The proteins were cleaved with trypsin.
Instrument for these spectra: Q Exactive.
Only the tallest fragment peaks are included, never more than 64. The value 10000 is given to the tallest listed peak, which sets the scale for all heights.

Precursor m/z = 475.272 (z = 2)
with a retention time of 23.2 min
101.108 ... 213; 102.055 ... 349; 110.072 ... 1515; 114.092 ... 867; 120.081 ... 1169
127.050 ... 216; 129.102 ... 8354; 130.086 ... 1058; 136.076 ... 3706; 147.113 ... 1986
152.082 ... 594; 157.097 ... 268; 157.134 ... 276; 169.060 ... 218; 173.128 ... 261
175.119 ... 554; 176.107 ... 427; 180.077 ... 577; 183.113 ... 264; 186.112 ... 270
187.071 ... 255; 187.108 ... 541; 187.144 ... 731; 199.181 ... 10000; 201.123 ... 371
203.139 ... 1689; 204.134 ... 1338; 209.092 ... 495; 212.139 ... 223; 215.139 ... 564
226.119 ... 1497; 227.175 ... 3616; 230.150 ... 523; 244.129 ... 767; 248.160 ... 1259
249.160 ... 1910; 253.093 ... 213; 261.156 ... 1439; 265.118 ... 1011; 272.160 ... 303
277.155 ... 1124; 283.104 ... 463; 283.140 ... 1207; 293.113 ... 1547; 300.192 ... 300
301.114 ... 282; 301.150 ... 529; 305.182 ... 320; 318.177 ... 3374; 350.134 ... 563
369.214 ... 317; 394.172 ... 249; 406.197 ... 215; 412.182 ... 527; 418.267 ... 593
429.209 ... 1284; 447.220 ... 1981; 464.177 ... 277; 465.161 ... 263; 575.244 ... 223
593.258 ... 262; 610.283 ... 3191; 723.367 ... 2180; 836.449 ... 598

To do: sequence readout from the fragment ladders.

Charge 2+ and m/z 475.272 put the neutral mass of the precursor at 948.529 Da.

y series, C-terminal residue first, counted from water plus a proton (19.018):
y1 147.113: +128.095 = K
y2 261.156: +114.043 = N
y3 318.177: +57.021 = G
y4 447.220: +129.043 = E
y5 610.283: +163.063 = Y
y6 723.367: +113.084 = L/I
y7 836.449: +113.082 = L/I
Delta mass, final y ion to intact peptide (MH+): 113.09 = L/I

The matched peptide is LLIYEGNK, calculated mass 948.528 Da. Note that the steps do not separate L from I.

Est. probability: 99%
Fragment matches: 101.108: Imm-K, 102.055: Imm-E, 129.102: y1-H2O, 130.086: y1-NH3, 136.076: Imm-Y, 147.113: y1, 169.060: int EG-H2O, 187.071: int EG, 199.181: a2, 227.175: b2, 244.129: y2-NH3, 249.160: int IY-CO, 261.156: y2, 265.118: int YE-CO, 277.155: int IY, 283.104: int EGN-H2O, 293.113: int YE, 301.114: int EGN, 301.150: y3-NH3, 318.177: y3, 350.134: int YEG, 406.197: int IYE, 429.209: y4-H2O, 447.220: y4, 464.177: int YEGN, 593.258: y5-NH3, 610.283: y5, 723.367: y6, 836.449: y7